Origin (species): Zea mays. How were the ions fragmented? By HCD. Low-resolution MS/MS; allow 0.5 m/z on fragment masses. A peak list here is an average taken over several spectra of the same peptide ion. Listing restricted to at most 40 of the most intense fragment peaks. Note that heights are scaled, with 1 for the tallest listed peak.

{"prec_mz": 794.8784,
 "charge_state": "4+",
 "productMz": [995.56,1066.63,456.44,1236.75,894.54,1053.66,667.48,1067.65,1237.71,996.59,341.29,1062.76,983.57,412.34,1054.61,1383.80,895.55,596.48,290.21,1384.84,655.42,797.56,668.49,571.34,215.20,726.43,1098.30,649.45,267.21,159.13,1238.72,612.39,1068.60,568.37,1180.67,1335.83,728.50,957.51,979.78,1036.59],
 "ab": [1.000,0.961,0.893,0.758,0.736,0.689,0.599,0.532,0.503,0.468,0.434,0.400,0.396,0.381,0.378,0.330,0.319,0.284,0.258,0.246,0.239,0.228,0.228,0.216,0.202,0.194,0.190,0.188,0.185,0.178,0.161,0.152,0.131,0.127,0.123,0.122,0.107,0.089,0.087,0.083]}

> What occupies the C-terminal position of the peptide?
Arginine (R)

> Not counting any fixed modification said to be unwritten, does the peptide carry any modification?
No, none to report.

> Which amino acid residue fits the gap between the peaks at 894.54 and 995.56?
The two peaks differ by 101.02; this matches threonine (T), residue mass 101.05.

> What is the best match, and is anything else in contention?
{"ALRPASAEDAAEDDSFFFGLATAPAHVEDR": 0.99}

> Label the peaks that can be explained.
y(9) at 995.56; y(10) at 1066.63; b(9)^2 at 456.44; y(12) at 1236.75; y(8) at 894.54; b(11) at 1053.66; b(7) at 667.48; y(10) M+1 at 1067.65; y(12) M+1 at 1237.71; y(9) M+1 at 996.59; b(3) at 341.29; y(19)^2 at 1062.76; y(7)^2 at 412.34; b(11) M+1 at 1054.61; y(13) at 1383.80; y(8) M+1 at 895.55; b(6) at 596.48; y(2) at 290.21; y(13) M+1 at 1384.84; y(5) at 655.42; b(7) M+1 at 668.49; y(6) at 726.43; y(20)^2 at 1098.30; b(7)-H2O or b(13)^2 at 649.45; a(6) at 568.37; b(11)-NH3 at 1036.59